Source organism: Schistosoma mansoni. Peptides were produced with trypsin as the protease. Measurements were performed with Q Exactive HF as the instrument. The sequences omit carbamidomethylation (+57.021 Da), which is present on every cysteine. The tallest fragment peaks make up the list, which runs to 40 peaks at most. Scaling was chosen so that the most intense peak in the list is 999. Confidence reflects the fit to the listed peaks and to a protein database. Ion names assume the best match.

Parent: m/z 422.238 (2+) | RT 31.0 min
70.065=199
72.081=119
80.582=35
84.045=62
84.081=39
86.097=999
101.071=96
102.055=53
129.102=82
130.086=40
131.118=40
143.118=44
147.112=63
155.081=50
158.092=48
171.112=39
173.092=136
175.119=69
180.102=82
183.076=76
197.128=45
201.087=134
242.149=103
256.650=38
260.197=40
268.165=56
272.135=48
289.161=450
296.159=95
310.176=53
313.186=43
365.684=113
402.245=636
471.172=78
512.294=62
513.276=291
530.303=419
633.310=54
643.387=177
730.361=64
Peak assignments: {"imm. E-H2O": 84.05, "imm. L/I": 86.10, "imm. Q": 101.07, "a1": 102.06, "internal IG-CO": 143.12, "y1-NH3": 158.09, "internal IG": 171.11, "a2": 173.09, "y1": 175.12, "b2-H2O": 183.08, "b2": 201.09, "internal LQ": 242.15, "y3-NH3": 272.14, "y3": 289.16, "b3-H2O": 296.16, "internal ALQ": 313.19, "y4": 402.25, "y5-NH3": 513.28, "y5": 530.30, "y6": 643.39}
Putative peptide: EALQIGGR
Confidence: almost certain
PTMs: none
Calculated mass: 842.4610 Da
Bonds covered: 5 of 7
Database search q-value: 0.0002
Species: Schistosoma mansoni
Order not shown by the fragments: E1-A2